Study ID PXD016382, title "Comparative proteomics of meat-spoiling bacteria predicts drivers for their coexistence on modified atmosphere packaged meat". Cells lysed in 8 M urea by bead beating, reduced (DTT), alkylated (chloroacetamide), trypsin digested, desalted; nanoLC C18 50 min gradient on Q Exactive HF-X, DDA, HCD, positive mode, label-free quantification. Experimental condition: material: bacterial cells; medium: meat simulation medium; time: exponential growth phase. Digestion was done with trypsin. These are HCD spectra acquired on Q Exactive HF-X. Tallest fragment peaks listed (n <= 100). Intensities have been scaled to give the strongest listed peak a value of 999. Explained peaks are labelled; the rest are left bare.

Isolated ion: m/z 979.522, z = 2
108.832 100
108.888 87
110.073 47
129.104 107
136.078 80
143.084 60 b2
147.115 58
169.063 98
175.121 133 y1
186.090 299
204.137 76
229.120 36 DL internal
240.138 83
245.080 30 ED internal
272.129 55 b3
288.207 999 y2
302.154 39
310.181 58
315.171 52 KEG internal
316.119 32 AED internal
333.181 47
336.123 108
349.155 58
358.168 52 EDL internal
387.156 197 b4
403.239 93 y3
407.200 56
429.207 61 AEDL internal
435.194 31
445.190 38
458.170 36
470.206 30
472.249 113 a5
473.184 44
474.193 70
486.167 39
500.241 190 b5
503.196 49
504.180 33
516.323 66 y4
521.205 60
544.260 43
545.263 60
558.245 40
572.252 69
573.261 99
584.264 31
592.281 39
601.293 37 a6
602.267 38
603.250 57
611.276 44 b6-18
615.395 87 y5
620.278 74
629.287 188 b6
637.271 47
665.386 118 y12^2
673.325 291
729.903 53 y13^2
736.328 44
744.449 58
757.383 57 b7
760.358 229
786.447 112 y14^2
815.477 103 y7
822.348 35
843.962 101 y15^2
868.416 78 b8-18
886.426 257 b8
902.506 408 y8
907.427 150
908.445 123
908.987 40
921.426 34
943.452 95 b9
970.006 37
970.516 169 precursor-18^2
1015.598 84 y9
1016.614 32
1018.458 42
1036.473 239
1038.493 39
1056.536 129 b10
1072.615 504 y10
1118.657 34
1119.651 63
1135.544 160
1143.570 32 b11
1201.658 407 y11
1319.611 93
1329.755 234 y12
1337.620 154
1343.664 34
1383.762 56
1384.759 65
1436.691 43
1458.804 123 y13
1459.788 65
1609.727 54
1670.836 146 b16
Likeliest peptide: AAEDLEKEGISAEVIDLR
How sure: almost certain
Modifications: none | Monoisotopic mass: 1957.0004 Da | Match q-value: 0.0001 | From protein: Alpha-ketoacid dehydrogenase subunit beta (pdhB, A0A1D2LSI4) | Residues: 220-237 | Protein's organism: Brochothrix thermosphacta